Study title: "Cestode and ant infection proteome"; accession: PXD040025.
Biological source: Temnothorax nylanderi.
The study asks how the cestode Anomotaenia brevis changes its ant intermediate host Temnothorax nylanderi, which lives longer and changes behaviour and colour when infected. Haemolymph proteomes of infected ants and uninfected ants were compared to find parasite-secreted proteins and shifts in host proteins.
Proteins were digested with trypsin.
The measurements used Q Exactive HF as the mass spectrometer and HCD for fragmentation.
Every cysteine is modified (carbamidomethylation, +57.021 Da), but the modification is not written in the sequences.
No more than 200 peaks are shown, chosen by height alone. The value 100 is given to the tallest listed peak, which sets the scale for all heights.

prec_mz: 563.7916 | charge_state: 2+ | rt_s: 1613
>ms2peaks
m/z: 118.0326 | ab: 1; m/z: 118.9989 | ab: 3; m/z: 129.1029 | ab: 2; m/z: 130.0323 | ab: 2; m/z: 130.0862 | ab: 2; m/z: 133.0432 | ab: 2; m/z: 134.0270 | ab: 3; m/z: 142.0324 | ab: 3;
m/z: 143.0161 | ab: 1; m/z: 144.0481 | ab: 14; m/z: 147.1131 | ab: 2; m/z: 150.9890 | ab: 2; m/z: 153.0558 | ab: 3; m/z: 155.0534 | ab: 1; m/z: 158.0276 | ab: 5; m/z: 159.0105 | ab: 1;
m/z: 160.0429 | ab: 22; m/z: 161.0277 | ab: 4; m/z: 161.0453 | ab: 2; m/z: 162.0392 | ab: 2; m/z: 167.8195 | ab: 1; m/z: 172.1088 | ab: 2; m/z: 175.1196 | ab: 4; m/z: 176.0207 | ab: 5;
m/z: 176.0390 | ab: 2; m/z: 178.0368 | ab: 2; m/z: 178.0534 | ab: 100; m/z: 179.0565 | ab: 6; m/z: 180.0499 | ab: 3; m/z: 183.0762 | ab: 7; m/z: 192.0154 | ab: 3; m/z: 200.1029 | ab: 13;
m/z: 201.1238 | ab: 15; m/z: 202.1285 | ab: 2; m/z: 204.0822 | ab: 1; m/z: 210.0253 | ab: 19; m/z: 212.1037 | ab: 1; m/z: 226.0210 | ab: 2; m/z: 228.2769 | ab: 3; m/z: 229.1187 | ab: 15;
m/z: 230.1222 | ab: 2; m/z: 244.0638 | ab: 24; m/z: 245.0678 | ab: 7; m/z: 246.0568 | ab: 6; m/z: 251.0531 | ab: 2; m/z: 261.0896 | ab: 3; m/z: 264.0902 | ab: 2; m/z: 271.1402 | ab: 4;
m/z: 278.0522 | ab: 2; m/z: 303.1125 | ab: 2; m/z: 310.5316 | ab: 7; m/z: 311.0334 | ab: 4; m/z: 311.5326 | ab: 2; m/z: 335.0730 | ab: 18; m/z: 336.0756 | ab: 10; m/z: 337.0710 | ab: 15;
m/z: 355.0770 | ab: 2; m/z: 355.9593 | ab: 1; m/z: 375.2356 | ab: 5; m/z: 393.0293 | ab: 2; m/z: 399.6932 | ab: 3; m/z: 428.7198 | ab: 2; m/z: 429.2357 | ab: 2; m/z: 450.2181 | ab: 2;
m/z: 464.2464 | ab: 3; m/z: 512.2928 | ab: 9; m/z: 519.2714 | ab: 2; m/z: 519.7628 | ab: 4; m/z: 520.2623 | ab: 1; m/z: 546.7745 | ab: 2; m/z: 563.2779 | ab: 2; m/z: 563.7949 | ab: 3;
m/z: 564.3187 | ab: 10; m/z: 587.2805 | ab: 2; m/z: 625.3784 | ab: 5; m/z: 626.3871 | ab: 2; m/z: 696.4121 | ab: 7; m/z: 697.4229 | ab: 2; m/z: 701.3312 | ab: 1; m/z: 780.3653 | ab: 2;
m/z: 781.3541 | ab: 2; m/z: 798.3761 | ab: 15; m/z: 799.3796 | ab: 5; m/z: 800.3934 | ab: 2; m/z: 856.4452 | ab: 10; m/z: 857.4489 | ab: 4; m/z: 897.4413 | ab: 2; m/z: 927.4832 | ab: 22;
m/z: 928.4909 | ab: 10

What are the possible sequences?
AQACAIHSIR (very high)

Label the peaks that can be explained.
133.0432: imm C(cam) | 172.1088: a2 | 175.1196: y1 | 183.0762: b2-NH3 | 200.1029: b2 | 271.1402: b3 | 303.1125: ACA internal | 375.2356: y3 | 464.2464: y8^2+ | 512.2928: y4 | 519.2714: y9-H2O^2+ | 519.7628: y9-NH3^2+ | 520.2623: y9-NH3^2+ isotope | 563.7949: precursor^2+ | 625.3784: y5 | 626.3871: y5 isotope | 696.4121: y6 | 856.4452: y7 | 857.4489: y7 isotope | 927.4832: y8 | 928.4909: y8 isotope

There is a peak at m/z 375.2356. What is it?
The peak at m/z 375.2356 is y3: the last 3 residues (SIR), charge 1+.

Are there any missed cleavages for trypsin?
Zero.

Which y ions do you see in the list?
y1, y3, y4, y5, y6, y7 and y8.

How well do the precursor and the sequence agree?
m/z (calc) = 563.7929; error = -2.4 ppm.